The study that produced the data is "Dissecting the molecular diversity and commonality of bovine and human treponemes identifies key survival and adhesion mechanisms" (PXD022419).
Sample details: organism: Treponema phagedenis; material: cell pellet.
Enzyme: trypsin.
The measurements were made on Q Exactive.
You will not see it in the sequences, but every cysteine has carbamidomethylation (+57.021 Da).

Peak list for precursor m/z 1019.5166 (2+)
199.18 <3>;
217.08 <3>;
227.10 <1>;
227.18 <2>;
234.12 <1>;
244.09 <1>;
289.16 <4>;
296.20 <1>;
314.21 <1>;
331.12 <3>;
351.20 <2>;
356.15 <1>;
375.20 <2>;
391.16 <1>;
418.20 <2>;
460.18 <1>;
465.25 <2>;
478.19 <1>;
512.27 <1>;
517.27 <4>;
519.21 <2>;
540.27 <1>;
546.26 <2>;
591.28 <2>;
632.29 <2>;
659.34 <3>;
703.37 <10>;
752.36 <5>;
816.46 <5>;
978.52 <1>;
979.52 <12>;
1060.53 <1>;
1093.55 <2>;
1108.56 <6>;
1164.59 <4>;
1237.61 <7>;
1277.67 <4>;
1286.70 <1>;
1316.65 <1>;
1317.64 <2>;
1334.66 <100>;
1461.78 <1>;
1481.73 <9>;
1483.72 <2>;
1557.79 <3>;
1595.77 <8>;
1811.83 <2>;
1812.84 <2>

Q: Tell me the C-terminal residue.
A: It is arginine (R).

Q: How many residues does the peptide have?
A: 18 residues long.

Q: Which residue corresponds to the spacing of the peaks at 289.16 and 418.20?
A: Peak-to-peak difference 129.04; matches glutamate (E), residue mass 129.04.

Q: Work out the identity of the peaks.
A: 199.18 [a2]; 217.08 [SE internal]; 227.10 [PE internal]; 227.18 [b2]; 244.09 [EN internal]; 289.16 [y3]; 296.20 [b3-H2O]; 314.21 [b3]; 331.12 [SEN internal]; 356.15 [PEE internal]; 391.16 [ENF internal]; 418.20 [y4]; 478.19 [SENF internal]; 517.27 [y5]; 519.21 [PEEY internal]; 540.27 [b5-NH3]; 632.29 [PEEYI internal]; 703.37 [y7]; 816.46 [y8]; 979.52 [y9]; 1108.56 [y10]; 1237.61 [y11]; 1316.65 [y12-H2O]; 1317.64 [b11-H2O]; 1334.66 [y12]; 1481.73 [y13]; 1595.77 [y14]; 1811.83 [y16]; 1812.84 [y16 iso1]

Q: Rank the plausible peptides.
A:
* LLSENFPEEYISVVEGGR	90%

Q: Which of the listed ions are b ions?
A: b2 and b3.

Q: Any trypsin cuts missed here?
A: Count: 0.

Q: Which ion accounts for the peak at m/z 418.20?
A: Ion y4 is the peak at m/z 418.20: the last 4 residues (EGGR), charge 1+.